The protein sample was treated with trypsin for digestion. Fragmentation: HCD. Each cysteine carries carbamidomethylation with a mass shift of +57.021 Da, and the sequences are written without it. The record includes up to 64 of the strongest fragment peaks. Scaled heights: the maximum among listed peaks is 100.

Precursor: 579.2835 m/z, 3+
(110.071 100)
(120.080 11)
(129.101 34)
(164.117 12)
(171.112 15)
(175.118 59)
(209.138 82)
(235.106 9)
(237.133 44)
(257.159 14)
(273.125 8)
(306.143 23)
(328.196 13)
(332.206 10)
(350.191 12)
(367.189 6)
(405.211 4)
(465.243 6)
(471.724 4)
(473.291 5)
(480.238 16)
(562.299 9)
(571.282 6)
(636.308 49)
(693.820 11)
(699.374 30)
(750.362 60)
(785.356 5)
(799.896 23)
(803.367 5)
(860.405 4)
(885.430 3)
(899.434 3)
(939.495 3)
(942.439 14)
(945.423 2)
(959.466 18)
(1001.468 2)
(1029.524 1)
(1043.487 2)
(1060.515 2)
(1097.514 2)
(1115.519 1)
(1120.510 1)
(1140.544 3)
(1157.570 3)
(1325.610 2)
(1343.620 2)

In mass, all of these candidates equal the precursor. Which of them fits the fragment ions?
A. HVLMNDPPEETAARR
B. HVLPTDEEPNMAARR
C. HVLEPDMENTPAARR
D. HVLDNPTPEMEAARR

D, namely HVLDNPTPEMEAARR. Match counts for b and y ions: 8 for A, 6 for B, 6 for C and 13 for D.

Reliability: secure
Peak annotations: 110.071 (imm. H); 175.118 (y1); 209.138 (a2); 237.133 (b2); 332.206 (b3-H2O); 367.189 (y6 2+); 465.243 (b4); 471.724 (y8-NH3 2+); 473.291 (y4); 480.238 (y8 2+); 636.308 (y11 2+); 693.820 (y12 2+); 750.362 (y13 2+); 799.896 (y14 2+); 942.439 (y8-NH3); 959.466 (y8); 1043.487 (y9-NH3); 1060.515 (y9); 1140.544 (y10-NH3); 1157.570 (y10)